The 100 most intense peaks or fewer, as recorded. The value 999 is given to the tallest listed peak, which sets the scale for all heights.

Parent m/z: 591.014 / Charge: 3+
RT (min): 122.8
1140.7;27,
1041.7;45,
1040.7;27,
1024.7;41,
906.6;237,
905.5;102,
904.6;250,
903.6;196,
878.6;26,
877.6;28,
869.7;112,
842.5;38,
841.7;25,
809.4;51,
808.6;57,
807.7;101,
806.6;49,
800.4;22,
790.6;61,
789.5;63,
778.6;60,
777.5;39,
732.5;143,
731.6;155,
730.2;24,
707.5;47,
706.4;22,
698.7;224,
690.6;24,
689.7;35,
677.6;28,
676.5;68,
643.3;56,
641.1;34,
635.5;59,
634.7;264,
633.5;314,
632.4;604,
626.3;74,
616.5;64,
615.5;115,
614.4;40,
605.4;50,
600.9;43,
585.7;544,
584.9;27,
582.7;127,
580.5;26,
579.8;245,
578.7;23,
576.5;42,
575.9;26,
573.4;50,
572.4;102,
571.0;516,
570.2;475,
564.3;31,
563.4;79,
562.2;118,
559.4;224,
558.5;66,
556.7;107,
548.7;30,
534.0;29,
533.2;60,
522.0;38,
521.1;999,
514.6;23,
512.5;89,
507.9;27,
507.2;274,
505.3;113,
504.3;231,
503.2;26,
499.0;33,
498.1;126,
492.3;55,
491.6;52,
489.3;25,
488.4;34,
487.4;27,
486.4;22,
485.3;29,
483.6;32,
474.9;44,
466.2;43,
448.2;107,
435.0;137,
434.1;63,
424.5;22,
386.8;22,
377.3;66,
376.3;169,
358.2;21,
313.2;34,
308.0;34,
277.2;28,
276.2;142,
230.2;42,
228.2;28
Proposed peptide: [TMT6plex]-FGELLNHVQQK[TMT6plex] (prob. 0.99)
From protein: Glutamine and serine-rich protein 1 (QSER1, Q2KHR3); Protein positions: 1723-1733; Measured neutral mass: 1770.020 Da; Order taken from the database: F1-L4
Matched peaks:
m/z 376.3: y1
m/z 435.0: y5^2+
m/z 504.3: y2
m/z 521.1: b7^2+
m/z 570.2: b8^2+
m/z 614.4: y3-H2O
m/z 615.5: y3-NH3
m/z 632.4: y3
m/z 633.5: y3 13C
m/z 634.7: b9^2+
m/z 676.5: b4
m/z 677.6: b4 13C
m/z 698.7: b10^2+
m/z 731.6: y4
m/z 789.5: b5
m/z 903.6: b6
m/z 1040.7: b7

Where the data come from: The material is from Homo sapiens. Conditions of this sample: run type: fraction series; strain: Jurkat; material: cells; health: T-cell acute lymphoblastic leukemia cell line; time: 4 hours; tmt channels: vehicle (DMSO) x3, ALV1 1 µM, ALV2 1 µM; fraction: 13. Digestion protease: trypsin. Spectra were recorded on Orbitrap Fusion Lumos using CID fragmentation. Fragment masses are of low resolution, good to about 0.5 m/z.